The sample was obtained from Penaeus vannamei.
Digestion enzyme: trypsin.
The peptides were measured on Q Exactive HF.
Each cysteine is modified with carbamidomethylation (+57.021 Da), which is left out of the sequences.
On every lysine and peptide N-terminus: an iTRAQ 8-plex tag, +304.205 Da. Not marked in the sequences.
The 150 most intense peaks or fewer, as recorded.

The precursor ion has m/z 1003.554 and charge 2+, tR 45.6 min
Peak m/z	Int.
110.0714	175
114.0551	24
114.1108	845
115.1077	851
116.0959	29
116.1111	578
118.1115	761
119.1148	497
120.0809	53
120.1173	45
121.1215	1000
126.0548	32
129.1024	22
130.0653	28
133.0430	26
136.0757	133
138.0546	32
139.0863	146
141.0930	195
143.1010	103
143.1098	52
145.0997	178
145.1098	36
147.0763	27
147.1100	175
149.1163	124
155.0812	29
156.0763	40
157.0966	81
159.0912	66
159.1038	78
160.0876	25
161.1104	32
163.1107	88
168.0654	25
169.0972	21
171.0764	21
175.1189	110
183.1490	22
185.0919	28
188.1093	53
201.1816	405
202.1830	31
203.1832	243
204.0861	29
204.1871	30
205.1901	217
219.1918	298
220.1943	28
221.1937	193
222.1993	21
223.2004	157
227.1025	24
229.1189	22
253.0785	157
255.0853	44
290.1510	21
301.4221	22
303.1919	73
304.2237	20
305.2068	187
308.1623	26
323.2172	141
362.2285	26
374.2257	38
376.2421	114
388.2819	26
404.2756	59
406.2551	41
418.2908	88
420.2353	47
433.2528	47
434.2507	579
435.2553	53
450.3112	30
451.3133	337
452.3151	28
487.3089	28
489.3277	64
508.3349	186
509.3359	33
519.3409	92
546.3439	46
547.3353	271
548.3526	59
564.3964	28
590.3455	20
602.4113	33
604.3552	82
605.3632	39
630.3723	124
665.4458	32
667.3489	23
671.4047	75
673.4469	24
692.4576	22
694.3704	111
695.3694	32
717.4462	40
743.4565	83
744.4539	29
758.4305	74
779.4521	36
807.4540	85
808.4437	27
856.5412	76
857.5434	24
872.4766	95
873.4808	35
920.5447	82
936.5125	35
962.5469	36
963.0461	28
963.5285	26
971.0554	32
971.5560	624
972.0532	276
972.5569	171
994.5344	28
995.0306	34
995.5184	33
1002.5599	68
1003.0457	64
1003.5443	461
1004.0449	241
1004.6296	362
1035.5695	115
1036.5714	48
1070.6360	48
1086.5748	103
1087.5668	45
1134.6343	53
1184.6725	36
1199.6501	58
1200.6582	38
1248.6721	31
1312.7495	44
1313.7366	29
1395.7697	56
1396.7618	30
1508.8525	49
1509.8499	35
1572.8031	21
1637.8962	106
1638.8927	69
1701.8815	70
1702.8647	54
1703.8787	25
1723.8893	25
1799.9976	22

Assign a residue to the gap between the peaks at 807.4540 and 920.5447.
That is a gap of 113.0907, so it matches leucine or isoleucine (L/I) (residue mass 113.0841).

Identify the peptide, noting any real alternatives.
EIM(ox)LLDVNSYGK
Match probability: 99%
Other candidates: none

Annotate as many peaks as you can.
reporter ion (114.1108), reporter ion (115.1077), reporter ion (116.1111), reporter ion (118.1115), reporter ion (119.1148), reporter ion (120.1173), reporter ion (121.1215), Y immonium (136.0757), a1 (406.2551), b1 (434.2507), b1 M+1 (435.2553), y1 (451.3133), y1 M+1 (452.3151), y2 (508.3349), y2 M+1 (509.3359), a2 (519.3409), b2 (547.3353), b3-CH4SO (630.3723), y3 (671.4047), b3 (694.3704), b3 M+1 (695.3694), b4-CH4SO (743.4565), b4-CH4SO M+1 (744.4539), y4 (758.4305), b4 (807.4540), b5-CH4SO (856.5412), b5-CH4SO M+1 (857.5434), y5 (872.4766), y5 M+1 (873.4808), b5 (920.5447), y6 (971.5560), y6 M+1 (972.5569), p-H2O^2+ (994.5344), p-H2O^2+ M+1 (995.0306), b6 (1035.5695), b6 M+1 (1036.5714), b7-CH4SO (1070.6360), y7 (1086.5748), b7 (1134.6343), b8-CH4SO (1184.6725), y8 (1199.6501), y8 M+1 (1200.6582), b8 (1248.6721), y9 (1312.7495), y10-CH4SO (1395.7697), y10-CH4SO M+1 (1396.7618), y11-CH4SO (1508.8525), y11-CH4SO M+1 (1509.8499)